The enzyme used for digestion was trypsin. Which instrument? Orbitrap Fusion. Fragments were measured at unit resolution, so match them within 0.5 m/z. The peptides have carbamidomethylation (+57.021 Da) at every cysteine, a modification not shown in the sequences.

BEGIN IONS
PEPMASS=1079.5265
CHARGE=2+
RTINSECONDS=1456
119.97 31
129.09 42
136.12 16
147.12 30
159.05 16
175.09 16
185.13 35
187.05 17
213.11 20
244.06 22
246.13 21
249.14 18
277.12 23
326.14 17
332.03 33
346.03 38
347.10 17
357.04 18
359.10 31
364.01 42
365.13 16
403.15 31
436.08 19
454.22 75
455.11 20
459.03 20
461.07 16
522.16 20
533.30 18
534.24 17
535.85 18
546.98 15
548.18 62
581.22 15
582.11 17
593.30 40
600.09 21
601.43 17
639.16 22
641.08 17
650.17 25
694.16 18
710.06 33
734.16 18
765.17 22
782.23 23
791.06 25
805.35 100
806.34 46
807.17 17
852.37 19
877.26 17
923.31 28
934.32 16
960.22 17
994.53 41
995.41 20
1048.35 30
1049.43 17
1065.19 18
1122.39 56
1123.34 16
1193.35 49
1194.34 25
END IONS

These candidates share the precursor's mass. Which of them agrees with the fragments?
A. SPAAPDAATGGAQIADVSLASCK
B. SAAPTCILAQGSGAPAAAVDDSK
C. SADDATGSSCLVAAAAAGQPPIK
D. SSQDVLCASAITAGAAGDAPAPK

Chosen: C (SADDATGSSCLVAAAAAGQPPIK). b and y ion matches: 3 for A, 2 for B, 12 for C and 4 for D.

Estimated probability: 99%
Fragment assignments: 147.12 y1 | 357.04 y3 | 454.22 y4 | 582.11 y5 | 639.16 y6 | 710.06 y7 | 852.37 y9 | 923.31 y10 | 994.53 y11 | 159.05 b2 | 1065.19 b11 | 129.09 y1-H2O | 600.09 b7-H2O | 934.32 b10-H2O | 246.13 a3 | 533.30 a6 | 455.11 y4 13C | 995.41 y11 13C